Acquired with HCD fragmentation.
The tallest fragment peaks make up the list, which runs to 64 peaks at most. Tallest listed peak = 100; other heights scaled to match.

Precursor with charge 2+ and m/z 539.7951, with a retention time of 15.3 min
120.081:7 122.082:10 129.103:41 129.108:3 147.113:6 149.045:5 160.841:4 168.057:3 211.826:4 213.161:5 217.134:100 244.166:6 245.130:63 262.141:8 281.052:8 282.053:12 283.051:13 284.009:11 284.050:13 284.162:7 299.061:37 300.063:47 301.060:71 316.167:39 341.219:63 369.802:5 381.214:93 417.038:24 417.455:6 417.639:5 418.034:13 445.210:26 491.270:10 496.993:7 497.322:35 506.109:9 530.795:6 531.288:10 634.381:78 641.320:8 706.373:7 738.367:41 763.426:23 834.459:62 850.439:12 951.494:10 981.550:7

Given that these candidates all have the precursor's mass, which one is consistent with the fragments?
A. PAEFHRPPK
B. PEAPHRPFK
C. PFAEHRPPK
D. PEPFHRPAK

Choice C, PFAEHRPPK. In terms of matched b and y ions, the counts are 8 for A, 2 for B, 12 for C and 2 for D.

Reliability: confident, 99%
Fragment ions:
217.134 → a2
634.381 → y5
245.130 → b2
341.219 → y3
834.459 → y7
129.103 → y1-H2O
738.367 → b6
316.167 → b3
497.322 → y4
445.210 → b4
763.426 → y6
491.270 → y8 2+
120.081 → F immonium
147.113 → y1
244.166 → y2
530.795 → p-H2O 2+